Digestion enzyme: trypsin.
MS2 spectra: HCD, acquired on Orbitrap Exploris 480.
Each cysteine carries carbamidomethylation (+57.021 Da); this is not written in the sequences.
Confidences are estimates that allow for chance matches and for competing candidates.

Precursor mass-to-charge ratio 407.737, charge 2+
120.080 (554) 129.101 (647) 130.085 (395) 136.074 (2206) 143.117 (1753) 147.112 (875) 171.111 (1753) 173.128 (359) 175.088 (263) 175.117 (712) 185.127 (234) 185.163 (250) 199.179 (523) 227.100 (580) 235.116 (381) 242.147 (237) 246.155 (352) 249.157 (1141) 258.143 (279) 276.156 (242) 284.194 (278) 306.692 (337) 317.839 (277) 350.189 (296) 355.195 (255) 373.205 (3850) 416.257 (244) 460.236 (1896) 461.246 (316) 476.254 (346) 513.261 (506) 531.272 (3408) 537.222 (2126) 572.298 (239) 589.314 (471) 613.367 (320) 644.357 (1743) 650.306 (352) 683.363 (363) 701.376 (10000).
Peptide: IGIASPEK
P(correct): 0.99
Modified residues: none
Chemical formula: C36H63N9O12
Calculated mass: 813.4596 Da
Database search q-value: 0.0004
Assignments: y1-H2O = 129.101; y1-NH3 = 130.085; a2 = 143.117; y1 = 147.112; b2 = 171.111; internal-IA = 185.127; internal-PE = 227.100; internal-GIA = 242.147; y2-H2O = 258.143; y2 = 276.156; b3 = 284.194; y3-H2O = 355.195; y3 = 373.205; y4 = 460.236; y5-H2O = 513.261; y5 = 531.272; y6 = 644.357; y7-H2O = 683.363; y7 = 701.376